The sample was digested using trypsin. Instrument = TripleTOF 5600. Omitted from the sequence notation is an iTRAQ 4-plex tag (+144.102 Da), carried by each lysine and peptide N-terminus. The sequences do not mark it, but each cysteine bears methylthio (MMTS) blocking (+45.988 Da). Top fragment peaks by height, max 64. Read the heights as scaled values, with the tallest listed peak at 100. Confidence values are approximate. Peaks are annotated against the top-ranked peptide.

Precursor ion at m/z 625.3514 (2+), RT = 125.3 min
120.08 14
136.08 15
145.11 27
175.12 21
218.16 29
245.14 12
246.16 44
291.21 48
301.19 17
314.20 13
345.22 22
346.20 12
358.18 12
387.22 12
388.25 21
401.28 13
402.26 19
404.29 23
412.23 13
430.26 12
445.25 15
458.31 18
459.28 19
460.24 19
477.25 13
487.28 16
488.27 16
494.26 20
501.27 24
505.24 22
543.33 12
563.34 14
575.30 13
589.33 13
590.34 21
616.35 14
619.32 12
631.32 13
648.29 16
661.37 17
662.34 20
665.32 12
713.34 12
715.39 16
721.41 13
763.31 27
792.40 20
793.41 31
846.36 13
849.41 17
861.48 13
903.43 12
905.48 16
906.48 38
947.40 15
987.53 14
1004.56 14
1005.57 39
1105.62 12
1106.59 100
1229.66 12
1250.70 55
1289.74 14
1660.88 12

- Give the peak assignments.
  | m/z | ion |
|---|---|
| 246.16 | b(1)+ |
| 218.16 | a(1)+ |
| 345.22 | b(2)+ |
| 175.12 | y(1)+ |
| 494.26 | y(8)-NH3++ |
| 792.40 | y(6)+ |
| 458.31 | b(3)+ |
| 849.41 | b(6)+ |
| 661.37 | y(5)+ |
| 905.48 | y(7)+ |
| 1004.56 | y(8)+ |
| 616.35 | prec-H2O++ |
| 987.53 | y(8)-NH3+ |
| 401.28 | y(3)+ |

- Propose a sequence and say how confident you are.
  TVLMMELIR
Probability correct: 99%

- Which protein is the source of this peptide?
  ATP synthase subunit beta (atpD, A0A2W1K1F3), residues 163 to 171.

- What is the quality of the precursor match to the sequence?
  From the calculated m/z, 625.3601, an error of -13.9 ppm follows.

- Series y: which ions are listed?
  y1, y3, y5, y6, y7 and y8.

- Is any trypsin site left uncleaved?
  Count: 0.